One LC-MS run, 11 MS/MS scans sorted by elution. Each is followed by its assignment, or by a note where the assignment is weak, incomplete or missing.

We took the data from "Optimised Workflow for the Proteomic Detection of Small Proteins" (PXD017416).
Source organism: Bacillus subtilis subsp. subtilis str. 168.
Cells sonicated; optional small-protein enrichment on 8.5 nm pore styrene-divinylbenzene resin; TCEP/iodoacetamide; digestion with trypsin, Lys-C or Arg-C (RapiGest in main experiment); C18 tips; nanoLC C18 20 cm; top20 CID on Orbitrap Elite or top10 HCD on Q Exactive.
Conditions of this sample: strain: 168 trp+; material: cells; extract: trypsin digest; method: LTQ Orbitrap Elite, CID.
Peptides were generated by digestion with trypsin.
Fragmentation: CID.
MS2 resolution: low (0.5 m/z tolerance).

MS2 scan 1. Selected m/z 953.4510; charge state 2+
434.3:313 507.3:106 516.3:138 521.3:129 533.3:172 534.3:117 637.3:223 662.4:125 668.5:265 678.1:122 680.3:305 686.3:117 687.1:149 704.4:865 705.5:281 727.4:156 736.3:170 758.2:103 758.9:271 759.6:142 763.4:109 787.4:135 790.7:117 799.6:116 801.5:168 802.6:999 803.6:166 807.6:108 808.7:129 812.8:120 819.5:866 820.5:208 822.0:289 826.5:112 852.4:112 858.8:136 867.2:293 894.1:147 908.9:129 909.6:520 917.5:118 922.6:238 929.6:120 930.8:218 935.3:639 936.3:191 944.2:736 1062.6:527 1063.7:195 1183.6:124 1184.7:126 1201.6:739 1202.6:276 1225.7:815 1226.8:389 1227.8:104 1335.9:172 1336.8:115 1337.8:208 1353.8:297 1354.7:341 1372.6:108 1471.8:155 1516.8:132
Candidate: ATESYQYDKDGNVTSVK isolated at M+1, 0.99
Elemental formula: C81H125N21O32 | Source protein: tRNA nuclease WapA (wapA, Q07833) | Protein's organism: Bacillus subtilis
Identified fragments: 434.3 (y4), 533.3 (y5), 704.4 (y7), 819.5 (y8), 1062.6 (y10), 1225.7 (y11), 1353.8 (y12), 1516.8 (y13), 758.9 (y13^2), 802.6 (y14^2), 867.2 (y15^2), 917.5 (y16^2), 680.3 (b6), 1201.6 (b10), 1372.6 (b12), 516.3 (y5-17), 801.5 (y8-18), 662.4 (b6-18), 1183.6 (b10-18), 944.2 (prec-18^2), 705.5 (y7 13C), 820.5 (y8 13C), 1063.7 (y10 13C), 1202.6 (b10 13C), 1226.8 (y11 13C)

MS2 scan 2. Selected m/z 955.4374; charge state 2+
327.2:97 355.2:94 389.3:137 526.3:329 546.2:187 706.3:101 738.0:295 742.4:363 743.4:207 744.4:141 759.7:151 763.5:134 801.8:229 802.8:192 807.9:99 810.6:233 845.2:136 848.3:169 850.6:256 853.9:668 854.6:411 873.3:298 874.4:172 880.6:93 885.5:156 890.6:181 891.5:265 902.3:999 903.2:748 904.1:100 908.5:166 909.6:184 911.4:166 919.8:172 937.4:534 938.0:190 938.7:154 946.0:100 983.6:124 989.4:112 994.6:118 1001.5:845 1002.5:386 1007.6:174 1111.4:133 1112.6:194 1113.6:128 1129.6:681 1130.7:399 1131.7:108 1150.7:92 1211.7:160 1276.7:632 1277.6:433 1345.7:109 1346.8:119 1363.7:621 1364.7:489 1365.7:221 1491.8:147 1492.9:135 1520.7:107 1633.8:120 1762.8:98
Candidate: AMSQQSFQVC[Carbamidomethyl]SEHLEK isolated at M+1, 0.99
Elemental formula: C79H125N23O28S2 | Source protein: PTS system fructose-specific EIIA component (levD, P26379) | Protein's organism: Bacillus subtilis
Identified fragments: 389.3 (y3), 526.3 (y4), 742.4 (y6), 902.3 (y7), 1001.5 (y8), 1129.6 (y9), 1276.7 (y10), 1363.7 (y11), 1491.8 (y12), 810.6 (y13^2), 853.9 (y14^2), 546.2 (b5), 908.5 (b8), 1007.6 (b9), 1520.7 (b13), 1633.8 (b14), 1762.8 (b15), 885.5 (y7-17), 983.6 (y8-18), 1112.6 (y9-17), 1345.7 (y11-18), 946.0 (prec-18^2), 743.4 (y6 13C), 1002.5 (y8 13C), 1113.6 (y9-17 13C), 1130.7 (y9 13C), 1277.6 (y10 13C), 1364.7 (y11 13C), 1492.9 (y12 13C)

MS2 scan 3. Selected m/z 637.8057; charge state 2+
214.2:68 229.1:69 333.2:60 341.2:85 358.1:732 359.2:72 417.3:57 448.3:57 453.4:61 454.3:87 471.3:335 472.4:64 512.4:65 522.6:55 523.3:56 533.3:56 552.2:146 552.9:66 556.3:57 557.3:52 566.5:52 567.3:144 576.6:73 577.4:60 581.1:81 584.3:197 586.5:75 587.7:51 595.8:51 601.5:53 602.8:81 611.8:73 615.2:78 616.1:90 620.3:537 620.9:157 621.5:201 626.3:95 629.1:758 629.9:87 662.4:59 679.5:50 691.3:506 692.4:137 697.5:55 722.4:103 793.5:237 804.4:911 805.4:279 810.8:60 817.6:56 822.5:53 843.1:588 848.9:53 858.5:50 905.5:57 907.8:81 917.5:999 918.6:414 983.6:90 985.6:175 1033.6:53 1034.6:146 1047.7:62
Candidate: NGWILNEN[Deamidated]GEK, 0.95
Elemental formula: C55H83N15O20 | Source protein: Dihydroorotase (pyrC, P25995) | Protein's organism: Bacillus subtilis
Identified fragments: 333.2 (y3), 448.3 (y4), 691.3 (y6), 804.4 (y7), 917.5 (y8), 552.2 (y9^2), 581.1 (y10^2), 358.1 (b3), 471.3 (b4), 584.3 (b5), 341.2 (b3-17), 454.3 (b4-17), 566.5 (b5-18), 567.3 (b5-17), 556.3 (a5), 629.1 (prec-18^2), 359.2 (b3 13C), 472.4 (b4 13C), 692.4 (y6 13C), 805.4 (y7 13C), 918.6 (y8 13C)

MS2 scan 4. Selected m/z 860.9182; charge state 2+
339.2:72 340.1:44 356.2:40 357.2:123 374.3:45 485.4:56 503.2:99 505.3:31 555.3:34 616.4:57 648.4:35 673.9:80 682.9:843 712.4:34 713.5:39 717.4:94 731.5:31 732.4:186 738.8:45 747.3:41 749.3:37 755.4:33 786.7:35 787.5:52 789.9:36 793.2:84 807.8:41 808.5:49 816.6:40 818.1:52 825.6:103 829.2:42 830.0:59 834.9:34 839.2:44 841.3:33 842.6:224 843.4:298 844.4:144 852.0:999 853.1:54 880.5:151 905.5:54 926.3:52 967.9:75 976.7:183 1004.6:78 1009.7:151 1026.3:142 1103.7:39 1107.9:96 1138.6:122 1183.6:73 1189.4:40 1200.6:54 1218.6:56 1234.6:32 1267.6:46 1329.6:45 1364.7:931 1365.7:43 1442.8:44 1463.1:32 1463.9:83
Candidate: QEVPEEEYTIELGK[Carbamidomethyl], 0.45; alternatively QEVPEEEYTIE[Carbamidomethyl]LGK, 0.05
Same sequence; the site is what is uncertain.
Identified fragments for the leading candidate: 374.3 (y3), 503.2 (y4), 616.4 (y5), 717.4 (y6), 880.5 (y7), 1009.7 (y8), 505.3 (y8^2), 1138.6 (y9), 1267.6 (y10), 1364.7 (y11), 682.9 (y11^2), 1463.9 (y12), 732.4 (y12^2), 357.2 (b3), 712.4 (b6), 841.3 (b7), 1218.6 (b10), 356.2 (y3-18), 485.4 (y4-18), 673.9 (y11-18^2), 339.2 (b3-18), 1200.6 (b10-18), 1329.6 (b11-18), 1442.8 (b12-18), 555.3 (a5), 852.0 (prec-18^2), 1365.7 (y11 13C)

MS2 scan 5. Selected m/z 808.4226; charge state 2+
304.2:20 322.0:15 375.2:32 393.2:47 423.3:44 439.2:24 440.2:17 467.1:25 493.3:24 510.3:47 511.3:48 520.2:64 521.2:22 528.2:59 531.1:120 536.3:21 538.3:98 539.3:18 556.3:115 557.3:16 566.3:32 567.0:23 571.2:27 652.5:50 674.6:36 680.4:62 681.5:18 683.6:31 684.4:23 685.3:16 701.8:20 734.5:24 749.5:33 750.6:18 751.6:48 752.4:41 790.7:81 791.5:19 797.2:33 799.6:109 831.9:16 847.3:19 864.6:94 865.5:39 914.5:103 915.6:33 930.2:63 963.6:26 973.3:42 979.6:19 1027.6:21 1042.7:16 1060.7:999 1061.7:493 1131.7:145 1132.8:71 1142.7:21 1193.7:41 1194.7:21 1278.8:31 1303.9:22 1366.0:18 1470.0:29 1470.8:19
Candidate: YSSFAPVN[Deamidated]NVIYIK, 0.55; alternatively YSSFAPVNN[Deamidated]VIYIK, 0.40
Same sequence; the site is what is uncertain.
Source protein: Putative phosphoesterase YjcG (yjcG, O31629) | Protein's organism: Bacillus subtilis
Identified fragments for the leading candidate: 423.3 (y3), 536.3 (y4), 749.5 (y6), 864.6 (y7), 1060.7 (y9), 531.1 (y9^2), 1131.7 (y10), 566.3 (y10^2), 1278.8 (y11), 683.6 (y12^2), 556.3 (b5), 752.4 (b7), 1193.7 (b11), 538.3 (b5-18), 734.5 (b7-18), 528.2 (a5), 799.6 (prec-18^2), 539.3 (b5-18 13C), 557.3 (b5 13C), 750.6 (y6 13C), 865.5 (y7 13C), 1061.7 (y9 13C), 1132.8 (y10 13C), 1194.7 (b11 13C)

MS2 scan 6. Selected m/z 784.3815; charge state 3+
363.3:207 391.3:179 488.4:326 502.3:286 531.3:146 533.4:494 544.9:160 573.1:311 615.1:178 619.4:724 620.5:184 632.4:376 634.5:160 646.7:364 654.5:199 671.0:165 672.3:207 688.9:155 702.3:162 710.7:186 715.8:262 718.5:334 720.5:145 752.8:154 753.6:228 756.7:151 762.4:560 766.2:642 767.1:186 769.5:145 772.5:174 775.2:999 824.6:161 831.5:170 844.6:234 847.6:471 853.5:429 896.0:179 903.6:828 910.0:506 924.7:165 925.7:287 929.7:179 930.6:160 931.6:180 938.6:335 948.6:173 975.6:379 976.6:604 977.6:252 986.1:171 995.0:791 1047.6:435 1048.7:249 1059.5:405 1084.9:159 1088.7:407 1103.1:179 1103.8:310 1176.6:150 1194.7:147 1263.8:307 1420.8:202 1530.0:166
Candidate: LRGEESN[Deamidated]GMIC[Carbamidomethyl]SLQELGIESK, 0.95
Elemental formula: C96H163N27O37S2 | Source protein: Phenylalanine--tRNA ligase beta subunit (pheT, P17922) | Protein's organism: Bacillus subtilis
Identified fragments: 363.3 (y3), 533.4 (y5), 646.7 (y6), 903.6 (y8), 1103.8 (y10), 1263.8 (y11), 632.4 (y11^2), 688.9 (y12^2), 948.6 (y17^2), 844.6 (b8), 975.6 (b9), 488.4 (b9^2), 1088.7 (b10), 544.9 (b10^2), 853.5 (b15^2), 910.0 (b16^2), 938.6 (b17^2), 995.0 (b18^2), 1059.5 (b19^2), 1103.1 (b20^2), 654.5 (b6-18), 769.5 (b7-18), 929.7 (b17-18^2), 986.1 (b18-18^2)

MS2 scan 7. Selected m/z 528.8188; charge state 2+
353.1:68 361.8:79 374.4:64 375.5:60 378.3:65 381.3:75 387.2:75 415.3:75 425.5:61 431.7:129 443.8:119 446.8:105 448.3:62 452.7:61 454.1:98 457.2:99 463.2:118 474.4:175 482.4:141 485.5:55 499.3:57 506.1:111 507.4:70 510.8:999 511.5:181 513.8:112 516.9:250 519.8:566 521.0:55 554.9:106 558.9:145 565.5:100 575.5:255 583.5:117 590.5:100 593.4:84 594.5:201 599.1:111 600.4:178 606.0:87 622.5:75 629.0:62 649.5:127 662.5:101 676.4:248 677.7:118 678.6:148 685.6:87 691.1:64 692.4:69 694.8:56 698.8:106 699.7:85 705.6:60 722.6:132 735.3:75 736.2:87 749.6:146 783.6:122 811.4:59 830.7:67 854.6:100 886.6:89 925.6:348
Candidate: GIPLTTSIAAL, 0.99
Elemental formula: C48H85N11O15 | Source protein: Succinate dehydrogenase iron-sulfur subunit (sdhB, P08066) | Protein's organism: Bacillus subtilis | Cleavage: one end was not made by the enzyme
Identified fragments: 474.4 (y5), 575.5 (y6), 676.4 (y7), 886.6 (y9), 381.3 (b4), 482.4 (b5), 583.5 (b6), 783.6 (b8), 854.6 (b9), 925.6 (b10), 565.5 (b6-18), 519.8 (prec-18^2)

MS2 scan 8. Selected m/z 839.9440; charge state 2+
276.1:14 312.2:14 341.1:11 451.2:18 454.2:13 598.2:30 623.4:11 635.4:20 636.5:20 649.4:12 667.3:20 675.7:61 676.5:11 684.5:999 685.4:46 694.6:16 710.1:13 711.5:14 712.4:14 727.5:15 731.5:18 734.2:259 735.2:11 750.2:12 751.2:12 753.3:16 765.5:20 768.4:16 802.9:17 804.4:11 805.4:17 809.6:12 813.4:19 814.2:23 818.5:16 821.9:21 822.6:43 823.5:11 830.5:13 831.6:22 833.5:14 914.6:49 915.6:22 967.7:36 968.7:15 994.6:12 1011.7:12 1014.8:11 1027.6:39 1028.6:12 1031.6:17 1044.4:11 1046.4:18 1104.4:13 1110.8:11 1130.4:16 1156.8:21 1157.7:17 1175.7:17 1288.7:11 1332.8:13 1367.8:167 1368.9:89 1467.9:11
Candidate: VLVPNELTQSFFER, 0.99
Elemental formula: C77H119N19O23 | Source protein: Protein RibT (ribT, P17622) | Protein's organism: Bacillus subtilis | Cleavage: one end was not made by the enzyme
Identified fragments: 598.2 (y4), 914.6 (y7), 1027.6 (y8), 1156.8 (y9), 1367.8 (y11), 684.5 (y11^2), 734.2 (y12^2), 765.5 (b7), 667.3 (y5-18), 915.6 (y7 13C), 1028.6 (y8 13C), 1157.7 (y9 13C), 1368.9 (y11 13C)

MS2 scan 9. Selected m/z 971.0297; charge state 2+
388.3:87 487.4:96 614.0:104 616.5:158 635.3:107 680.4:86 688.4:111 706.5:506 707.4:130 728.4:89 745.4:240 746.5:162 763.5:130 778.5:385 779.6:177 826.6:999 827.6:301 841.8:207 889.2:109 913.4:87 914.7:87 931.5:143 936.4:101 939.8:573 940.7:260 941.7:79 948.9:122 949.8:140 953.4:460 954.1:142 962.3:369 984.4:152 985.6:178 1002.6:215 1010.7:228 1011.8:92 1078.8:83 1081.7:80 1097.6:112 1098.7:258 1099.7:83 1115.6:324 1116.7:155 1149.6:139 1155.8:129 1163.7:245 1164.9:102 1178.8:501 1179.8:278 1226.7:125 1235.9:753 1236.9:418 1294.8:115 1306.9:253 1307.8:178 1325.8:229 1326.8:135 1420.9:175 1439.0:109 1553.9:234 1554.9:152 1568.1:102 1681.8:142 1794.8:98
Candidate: [Carbamidomethyl]-TTNFNAGPAALPLEVLQK, 0.60
Identified fragments: 388.3 (y3), 487.4 (y4), 616.5 (y5), 826.6 (y7), 939.8 (y8), 1010.7 (y9), 1081.7 (y10), 1178.8 (y11), 1235.9 (y12), 1306.9 (y13), 1420.9 (y14), 1568.1 (y15), 841.8 (y16^2), 635.3 (b5), 706.5 (b6), 763.5 (b7), 931.5 (b9), 1002.6 (b10), 1115.6 (b11), 1325.8 (b13), 1553.9 (b15), 688.4 (b6-18), 745.4 (b7-18), 913.4 (b9-18), 985.6 (b10-17), 1097.6 (b11-18), 1098.7 (b11-17), 962.3 (prec-18^2), 707.4 (b6 13C), 827.6 (y7 13C), 940.7 (y8 13C), 1011.8 (y9 13C), 1099.7 (b11-17 13C), 1116.7 (b11 13C), 1179.8 (y11 13C), 1236.9 (y12 13C), 1326.8 (b13 13C), 1554.9 (b15 13C)

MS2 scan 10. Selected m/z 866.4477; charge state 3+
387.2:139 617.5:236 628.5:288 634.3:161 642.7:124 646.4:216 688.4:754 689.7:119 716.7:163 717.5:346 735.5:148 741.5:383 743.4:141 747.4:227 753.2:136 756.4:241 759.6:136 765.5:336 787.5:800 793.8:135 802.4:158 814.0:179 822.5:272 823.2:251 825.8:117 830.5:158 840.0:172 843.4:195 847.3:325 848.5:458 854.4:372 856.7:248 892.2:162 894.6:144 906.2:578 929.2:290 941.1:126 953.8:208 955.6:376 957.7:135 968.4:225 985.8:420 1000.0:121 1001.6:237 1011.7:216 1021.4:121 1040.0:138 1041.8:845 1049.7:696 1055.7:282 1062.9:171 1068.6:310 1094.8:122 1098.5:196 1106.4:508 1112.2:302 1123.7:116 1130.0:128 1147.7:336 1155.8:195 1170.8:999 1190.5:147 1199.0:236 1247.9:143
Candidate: [Carbamidomethyl]-AEELGAIIVDPSKTDDVVAEIAER, 0.60; alternatively AE[Carbamidomethyl]ELGAIIVDPSKTDDVVAEIAER, 0.05
Same sequence; the site is what is uncertain.
Identified fragments for the leading candidate: 617.5 (y5), 688.4 (y6), 787.5 (y7), 1001.6 (y9), 765.5 (y14^2), 823.2 (y15^2), 929.2 (y17^2), 985.8 (y18^2), 1021.4 (y19^2), 1049.7 (y20^2), 1106.4 (y21^2), 1170.8 (y22^2), 387.2 (b3), 628.5 (b6), 854.4 (b8), 953.8 (b9), 1068.6 (b10), 856.7 (b16^2), 906.2 (b17^2), 955.6 (b18^2), 1055.7 (b20^2), 1112.2 (b21^2), 1147.7 (b22^2), 741.5 (b7 or b14^2)

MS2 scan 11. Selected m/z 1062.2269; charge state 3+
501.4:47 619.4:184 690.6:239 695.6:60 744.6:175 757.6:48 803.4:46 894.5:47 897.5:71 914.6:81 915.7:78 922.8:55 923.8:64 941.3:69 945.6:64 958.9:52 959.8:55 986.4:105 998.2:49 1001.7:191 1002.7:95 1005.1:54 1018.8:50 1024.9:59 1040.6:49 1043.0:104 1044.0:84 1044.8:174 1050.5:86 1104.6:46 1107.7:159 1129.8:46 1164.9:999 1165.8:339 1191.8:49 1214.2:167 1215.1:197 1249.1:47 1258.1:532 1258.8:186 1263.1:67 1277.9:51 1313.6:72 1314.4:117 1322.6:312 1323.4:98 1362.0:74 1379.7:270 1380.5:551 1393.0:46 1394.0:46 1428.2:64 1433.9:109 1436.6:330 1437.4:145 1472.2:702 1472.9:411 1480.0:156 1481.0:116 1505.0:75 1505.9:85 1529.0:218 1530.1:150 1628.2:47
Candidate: IQALDESVDELQQ[Deamidated]VLLVTSEELEKLEGR, 0.40; alternatively IQALDESVDELQQVLLVTSEELEKLEGR isolated at M+1, 0.35; alternatively IQALDESVDELQ[Deamidated]QVLLVTSEELEKLEGR, 0.15
Deamidation and a 13C precursor both add about 1 Da.
Source protein: Chromosome partition protein Smc (smc, P51834) | Protein's organism: Bacillus subtilis
Identified fragments for the leading candidate: 922.8 (y16^2), 986.4 (y17^2), 1043.0 (y18^2), 1107.7 (y19^2), 1164.9 (y20^2), 1215.1 (y21^2), 1258.1 (y22^2), 1322.6 (y23^2), 1380.5 (y24^2), 1436.6 (y25^2), 1472.2 (y26^2), 757.6 (b7), 1505.9 (b27^2)